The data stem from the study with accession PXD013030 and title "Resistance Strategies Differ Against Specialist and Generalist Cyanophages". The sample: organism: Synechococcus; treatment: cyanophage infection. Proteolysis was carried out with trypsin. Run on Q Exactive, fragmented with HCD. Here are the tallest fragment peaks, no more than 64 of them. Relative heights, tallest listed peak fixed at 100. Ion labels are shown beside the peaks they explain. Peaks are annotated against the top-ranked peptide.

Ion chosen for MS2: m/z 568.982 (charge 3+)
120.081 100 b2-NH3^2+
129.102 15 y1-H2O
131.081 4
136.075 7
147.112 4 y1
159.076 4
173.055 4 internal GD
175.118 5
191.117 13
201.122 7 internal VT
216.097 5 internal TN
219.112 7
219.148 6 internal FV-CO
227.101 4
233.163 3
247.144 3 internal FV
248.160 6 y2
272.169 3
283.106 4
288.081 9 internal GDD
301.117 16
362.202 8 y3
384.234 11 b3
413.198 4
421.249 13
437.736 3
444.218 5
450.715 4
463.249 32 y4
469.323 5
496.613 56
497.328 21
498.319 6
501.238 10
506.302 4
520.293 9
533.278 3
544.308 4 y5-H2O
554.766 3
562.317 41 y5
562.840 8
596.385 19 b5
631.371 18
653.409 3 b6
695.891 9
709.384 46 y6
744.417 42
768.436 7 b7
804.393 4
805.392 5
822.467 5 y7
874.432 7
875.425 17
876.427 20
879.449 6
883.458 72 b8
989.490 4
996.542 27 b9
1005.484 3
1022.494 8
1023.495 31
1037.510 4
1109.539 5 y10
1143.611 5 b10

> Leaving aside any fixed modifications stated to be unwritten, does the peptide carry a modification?
No reportable modification.

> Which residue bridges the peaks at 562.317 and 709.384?
Spacing 147.067 -> phenylalanine (F), residue mass 147.068.

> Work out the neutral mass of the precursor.
(m/z − 1.00728) × 3 = 1703.924 Da.

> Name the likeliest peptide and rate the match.
RVQLVGDDLFVTNTK - almost certain, 99%

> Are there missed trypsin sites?
The missed-cleavage count is 1, with no cut after R1.

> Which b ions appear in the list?
b3, b5, b6, b7, b8, b9 and b10.